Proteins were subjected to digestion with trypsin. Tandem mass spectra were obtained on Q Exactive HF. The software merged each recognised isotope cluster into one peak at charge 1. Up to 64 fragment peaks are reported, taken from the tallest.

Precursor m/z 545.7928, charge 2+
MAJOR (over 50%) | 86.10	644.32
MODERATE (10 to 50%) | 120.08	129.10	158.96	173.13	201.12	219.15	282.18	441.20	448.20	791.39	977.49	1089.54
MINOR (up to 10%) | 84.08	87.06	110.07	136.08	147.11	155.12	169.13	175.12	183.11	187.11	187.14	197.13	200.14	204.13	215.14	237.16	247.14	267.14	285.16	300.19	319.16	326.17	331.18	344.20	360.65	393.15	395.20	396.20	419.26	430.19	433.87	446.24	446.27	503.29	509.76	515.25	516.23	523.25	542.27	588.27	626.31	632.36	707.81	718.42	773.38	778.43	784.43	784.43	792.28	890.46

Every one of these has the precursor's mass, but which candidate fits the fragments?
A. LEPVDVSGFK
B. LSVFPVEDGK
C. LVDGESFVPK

Which one? B, LSVFPVEDGK. Matched b and y ions: 2 for A, 11 for B and 2 for C.

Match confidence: high
Fragment matches:
* 147.11 = y1
* 204.13 = y2
* 319.16 = y3
* 448.20 = y4
* 644.32 = y6
* 791.39 = y7
* 396.20 = y7++
* 890.46 = y8
* 977.49 = y9
* 201.12 = b2
* 300.19 = b3
* 129.10 = y1-H2O
* 187.11 = y2-NH3
* 430.19 = y4-H2O
* 626.31 = y6-H2O
* 773.38 = y7-H2O
* 183.11 = b2-H2O
* 282.18 = b3-H2O
* 173.13 = a2
* 169.13 = internal PV-CO
* 197.13 = internal PV
* 219.15 = internal VF-CO
* 247.14 = internal VF
* 326.17 = internal PVE
* 344.20 = internal VFP
* 441.20 = internal PVED
* 84.08 = imm. K-NH3
* 86.10 = imm. L/I
* 120.08 = imm. F